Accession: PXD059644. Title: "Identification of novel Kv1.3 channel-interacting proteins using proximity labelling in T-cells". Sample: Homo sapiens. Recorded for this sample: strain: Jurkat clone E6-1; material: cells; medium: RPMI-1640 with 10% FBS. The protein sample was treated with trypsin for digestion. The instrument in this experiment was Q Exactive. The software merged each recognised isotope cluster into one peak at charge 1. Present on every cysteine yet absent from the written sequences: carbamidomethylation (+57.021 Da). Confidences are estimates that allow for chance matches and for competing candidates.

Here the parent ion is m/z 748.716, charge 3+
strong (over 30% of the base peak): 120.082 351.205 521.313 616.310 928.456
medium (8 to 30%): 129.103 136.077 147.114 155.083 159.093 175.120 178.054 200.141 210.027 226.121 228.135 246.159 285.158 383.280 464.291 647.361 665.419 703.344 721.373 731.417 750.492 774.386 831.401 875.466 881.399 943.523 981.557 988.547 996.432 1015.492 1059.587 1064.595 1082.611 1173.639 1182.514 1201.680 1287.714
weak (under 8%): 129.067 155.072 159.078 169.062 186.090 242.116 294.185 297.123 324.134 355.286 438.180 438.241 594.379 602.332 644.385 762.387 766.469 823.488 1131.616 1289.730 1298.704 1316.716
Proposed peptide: RLIPNATGTGTFSPGASPGSEAR (confidence 99%)
PTMs: none
Calculated monoisotopic mass: 2243.1295 Da
Backbone bonds with an ion: 15 of 22
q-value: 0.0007
Order not shown by the fragments: R1-I3, P4-N5, T9-G10, P18-E21
Labelled peaks: {"175.120": "y1", "246.159": "y2", "616.310": "y6", "703.344": "y7", "774.386": "y8", "831.401": "y9", "928.456": "y10", "1015.492": "y11", "383.280": "b3", "594.379": "b5", "665.419": "b6", "766.469": "b7", "823.488": "b8", "981.557": "b10", "1082.611": "b11", "1316.716": "b13", "1064.595": "b11-H2O", "1298.704": "b13-H2O", "355.286": "a3", "129.067": "int(GA)", "155.083": "int(PG)", "159.078": "int(TG)", "186.090": "int(NA)", "226.121": "int(PGA)", "242.116": "int(SPG)", "120.082": "immonium F"}